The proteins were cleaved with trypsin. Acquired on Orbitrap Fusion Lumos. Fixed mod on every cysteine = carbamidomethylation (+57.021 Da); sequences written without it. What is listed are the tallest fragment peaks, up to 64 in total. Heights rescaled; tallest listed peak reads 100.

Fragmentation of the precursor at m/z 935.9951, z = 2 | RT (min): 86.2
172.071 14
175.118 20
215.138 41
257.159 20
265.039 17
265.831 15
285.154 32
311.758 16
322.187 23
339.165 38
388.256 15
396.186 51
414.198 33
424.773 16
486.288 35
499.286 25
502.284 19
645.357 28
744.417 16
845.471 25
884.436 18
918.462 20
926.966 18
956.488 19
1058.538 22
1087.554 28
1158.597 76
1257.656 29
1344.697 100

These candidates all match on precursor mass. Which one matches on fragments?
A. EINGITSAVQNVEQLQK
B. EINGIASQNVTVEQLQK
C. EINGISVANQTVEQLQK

Candidate C.

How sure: very high
Explained peaks:
m/z 172.07: internal NG
m/z 215.14: a2
m/z 257.16: y2-H2O
m/z 285.15: internal ING
m/z 339.17: b3-H2O
m/z 388.26: y3
m/z 396.19: b4-H2O
m/z 414.20: b4
m/z 499.29: y4-NH3
m/z 645.36: y5
m/z 744.42: y6
m/z 845.47: y7
m/z 926.97: p-H2O++
m/z 956.49: y8-NH3
m/z 1087.55: y9
m/z 1158.60: y10
m/z 1257.66: y11
m/z 1344.70: y12